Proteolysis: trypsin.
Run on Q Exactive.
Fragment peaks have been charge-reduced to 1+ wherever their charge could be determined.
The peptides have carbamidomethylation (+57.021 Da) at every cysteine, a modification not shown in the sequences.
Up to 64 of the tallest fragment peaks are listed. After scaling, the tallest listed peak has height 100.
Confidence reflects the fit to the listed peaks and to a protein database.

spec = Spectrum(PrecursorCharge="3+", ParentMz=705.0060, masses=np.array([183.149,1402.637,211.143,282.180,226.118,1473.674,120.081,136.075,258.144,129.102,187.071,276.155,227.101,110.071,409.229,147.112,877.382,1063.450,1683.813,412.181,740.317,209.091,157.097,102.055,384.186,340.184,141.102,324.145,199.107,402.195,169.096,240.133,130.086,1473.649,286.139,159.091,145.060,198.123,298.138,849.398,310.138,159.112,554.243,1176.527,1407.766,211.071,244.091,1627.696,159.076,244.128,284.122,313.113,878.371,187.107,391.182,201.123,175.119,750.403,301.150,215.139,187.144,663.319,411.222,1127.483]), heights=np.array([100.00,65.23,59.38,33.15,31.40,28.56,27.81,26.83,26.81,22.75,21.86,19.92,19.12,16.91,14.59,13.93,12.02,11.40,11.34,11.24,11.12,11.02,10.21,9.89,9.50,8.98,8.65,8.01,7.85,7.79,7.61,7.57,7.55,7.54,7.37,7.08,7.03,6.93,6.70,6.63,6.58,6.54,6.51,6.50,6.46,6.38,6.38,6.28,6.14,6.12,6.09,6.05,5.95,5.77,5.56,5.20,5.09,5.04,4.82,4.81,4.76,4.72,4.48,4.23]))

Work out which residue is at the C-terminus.
Lysine, written K.

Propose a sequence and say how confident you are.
{"GSVGEPIAPELWHWYDEK": "almost certain, 99%"}

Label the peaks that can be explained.
- E immonium, 102.055
- H immonium, 110.071
- y1-H2O+, 129.102
- y1-NH3+, 130.086
- Y immonium, 136.075
- b2+, 145.060
- y1+, 147.112
- W immonium, 159.091
- b3-H2O+, 226.118
- b3+, 244.128
- y2-H2O+, 258.144
- y2+, 276.155
- PIA internal, 282.180
- GEP internal, 284.122
- VGE internal, 286.139
- APE internal, 298.138
- b4+, 301.150
- EPI internal, 340.184
- y3+, 391.182
- EPIA internal, 411.222
- b5-H2O+, 412.181
- y4+, 554.243
- PELWH internal, 663.319
- y5+, 740.317
- PELWHW internal, 849.398
- y6+, 877.382
- y7+, 1063.450
- y10+, 1402.637
- y11+, 1473.674
- y13+, 1683.813

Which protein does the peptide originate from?
Acetyl-coenzyme A synthetase (DASC09_024030, A0AAV5QJX0, Saccharomycopsis crataegensis), residues 398 to 415.

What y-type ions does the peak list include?
y1, y2, y3, y4, y5, y6, y7, y10, y11 and y13.

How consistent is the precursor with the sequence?
Error in ppm: +0.4 (calculated m/z 705.0057).